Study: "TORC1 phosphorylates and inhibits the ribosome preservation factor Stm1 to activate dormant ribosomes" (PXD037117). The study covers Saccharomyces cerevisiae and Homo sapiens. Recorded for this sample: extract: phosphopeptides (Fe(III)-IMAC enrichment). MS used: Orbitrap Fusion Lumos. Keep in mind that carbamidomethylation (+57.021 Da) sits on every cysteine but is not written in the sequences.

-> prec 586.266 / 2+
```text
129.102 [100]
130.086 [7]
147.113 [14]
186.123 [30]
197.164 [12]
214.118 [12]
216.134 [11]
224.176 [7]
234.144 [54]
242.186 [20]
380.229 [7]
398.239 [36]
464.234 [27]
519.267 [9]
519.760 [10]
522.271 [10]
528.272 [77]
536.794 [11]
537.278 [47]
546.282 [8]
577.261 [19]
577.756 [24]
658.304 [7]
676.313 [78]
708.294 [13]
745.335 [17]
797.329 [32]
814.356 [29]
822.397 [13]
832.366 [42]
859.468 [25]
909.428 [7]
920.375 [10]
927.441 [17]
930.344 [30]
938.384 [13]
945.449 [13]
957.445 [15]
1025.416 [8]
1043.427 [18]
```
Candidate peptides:
1. KLSS(ph)PDTESK [0.98]
Modified residues: phosphorylation on S4 | Formula: C45H79N12O22P | Calculated mass: 1170.5169 Da
Annotated peaks: y1 = 147.11, y2 = 234.14, y4 = 464.23, y6 = 676.31, y8 = 930.34, y9 = 1043.43, b2 = 242.19, b6 = 708.29, b8 = 938.38, b9 = 1025.42, y1-H2O = 129.10, y1-NH3 = 130.09, y2-H2O = 216.13, y6-H2O = 658.30, y7-H3PO4 = 745.34, y8-H3PO4 = 832.37, y9-H3PO4 = 945.45, b2-H2O = 224.18, b4-H3PO4 = 398.24, b8-H2O = 920.38, b9-H3PO4 = 927.44, precursor-H3PO4++ = 537.28, precursor-H2O++ = 577.26, precursor-NH3++ = 577.76